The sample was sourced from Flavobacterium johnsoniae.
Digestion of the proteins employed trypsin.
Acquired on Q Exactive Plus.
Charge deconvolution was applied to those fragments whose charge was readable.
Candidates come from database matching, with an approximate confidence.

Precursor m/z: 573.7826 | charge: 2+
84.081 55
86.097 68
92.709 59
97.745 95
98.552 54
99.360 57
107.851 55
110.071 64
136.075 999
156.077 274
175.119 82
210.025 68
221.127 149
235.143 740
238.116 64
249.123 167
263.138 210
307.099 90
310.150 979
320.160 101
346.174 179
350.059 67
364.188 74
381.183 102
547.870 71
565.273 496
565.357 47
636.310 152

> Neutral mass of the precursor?
1145.551 Da, calculated as (m/z − 1.00728) × 2.

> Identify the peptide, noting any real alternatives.
YVTFAPSAPGH 99%

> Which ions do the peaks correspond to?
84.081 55 unassigned
86.097 68 unassigned
92.709 59 unassigned
97.745 95 unassigned
98.552 54 unassigned
99.360 57 unassigned
107.851 55 unassigned
110.071 64 imm(H)
136.075 999 imm(Y)
156.077 274 y1+
175.119 82 unassigned
210.025 68 unassigned
221.127 149 int TF-CO
235.143 740 a2+
238.116 64 unassigned
249.123 167 int TF
263.138 210 b2+
307.099 90 unassigned
310.150 979 y3+
320.160 101 int TFA
346.174 179 b3-H2O+
350.059 67 unassigned
364.188 74 b3+
381.183 102 y4+
547.870 71 unassigned
565.273 496 y6+
565.357 47 unassigned
636.310 152 y7+

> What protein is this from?
Cell envelope biogenesis protein OmpA (BKM63_04650, A0A1J7CPQ2), residues 97 to 107.